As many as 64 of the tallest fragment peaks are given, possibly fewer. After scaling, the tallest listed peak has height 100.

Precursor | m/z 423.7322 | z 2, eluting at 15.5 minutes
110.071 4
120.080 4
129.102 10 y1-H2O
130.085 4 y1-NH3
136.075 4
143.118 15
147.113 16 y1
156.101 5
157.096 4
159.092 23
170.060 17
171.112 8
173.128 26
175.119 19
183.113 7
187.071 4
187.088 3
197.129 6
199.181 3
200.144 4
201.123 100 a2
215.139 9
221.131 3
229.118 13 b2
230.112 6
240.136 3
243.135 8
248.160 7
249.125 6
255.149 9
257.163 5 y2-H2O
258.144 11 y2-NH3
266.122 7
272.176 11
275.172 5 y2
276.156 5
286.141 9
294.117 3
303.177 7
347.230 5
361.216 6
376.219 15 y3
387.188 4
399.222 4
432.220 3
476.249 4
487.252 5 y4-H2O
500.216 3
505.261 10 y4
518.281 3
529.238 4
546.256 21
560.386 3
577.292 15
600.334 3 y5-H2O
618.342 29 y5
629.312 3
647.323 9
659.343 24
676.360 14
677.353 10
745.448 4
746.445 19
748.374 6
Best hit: DILETQK (98%)
Mods: none | Error: +0.5 ppm | Intensity explained: 35% | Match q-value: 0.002 | From protein: Envoplakin (EVPL, E1B9N6) | Taxon: Bos taurus | Measured neutral mass: 845.450 Da | Order not fixed by the main ion series: D1-I2

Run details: Source species: Bos taurus. Sample conditions: strain: Holstein; material: rumen epithelium. The enzyme used for digestion was trypsin. Instrument: Q Exactive HF (fragmentation by HCD).